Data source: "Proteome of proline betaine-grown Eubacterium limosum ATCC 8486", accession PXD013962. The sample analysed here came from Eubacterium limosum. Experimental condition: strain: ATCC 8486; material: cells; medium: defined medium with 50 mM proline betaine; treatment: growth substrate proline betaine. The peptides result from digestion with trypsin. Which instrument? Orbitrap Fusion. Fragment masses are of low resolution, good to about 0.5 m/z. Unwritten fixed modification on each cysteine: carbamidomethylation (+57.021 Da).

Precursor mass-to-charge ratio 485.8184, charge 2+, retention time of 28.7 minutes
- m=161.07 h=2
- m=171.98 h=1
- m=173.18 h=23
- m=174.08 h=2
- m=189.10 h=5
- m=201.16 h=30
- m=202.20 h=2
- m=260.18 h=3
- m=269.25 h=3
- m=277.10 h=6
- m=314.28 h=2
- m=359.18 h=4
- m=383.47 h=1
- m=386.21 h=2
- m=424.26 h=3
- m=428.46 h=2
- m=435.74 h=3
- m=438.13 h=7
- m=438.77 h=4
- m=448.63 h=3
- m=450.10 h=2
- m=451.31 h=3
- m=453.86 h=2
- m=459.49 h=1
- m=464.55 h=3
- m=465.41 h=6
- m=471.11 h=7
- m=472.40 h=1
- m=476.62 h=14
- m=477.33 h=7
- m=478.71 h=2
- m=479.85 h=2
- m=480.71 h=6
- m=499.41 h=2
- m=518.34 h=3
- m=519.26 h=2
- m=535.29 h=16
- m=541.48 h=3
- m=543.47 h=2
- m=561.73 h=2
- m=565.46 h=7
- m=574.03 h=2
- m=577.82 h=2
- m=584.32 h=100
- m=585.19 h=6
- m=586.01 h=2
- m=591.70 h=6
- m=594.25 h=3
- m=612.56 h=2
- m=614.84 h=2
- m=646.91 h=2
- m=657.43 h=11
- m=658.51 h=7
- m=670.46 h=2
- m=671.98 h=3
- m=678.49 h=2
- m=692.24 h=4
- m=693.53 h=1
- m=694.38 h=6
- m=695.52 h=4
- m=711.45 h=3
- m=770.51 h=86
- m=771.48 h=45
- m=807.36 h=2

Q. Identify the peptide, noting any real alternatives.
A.
  TVLNALVIK	0.99

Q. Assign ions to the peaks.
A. 770.51 -> y7 | 771.48 -> y7 isotope | 201.16 -> b2 | 173.18 -> a2 | 476.62 -> p-H2O²⁺ | 657.43 -> y6 | 694.38 -> b7-NH3 | 359.18 -> y3 | 711.45 -> b7 | 260.18 -> y2 | 543.47 -> y5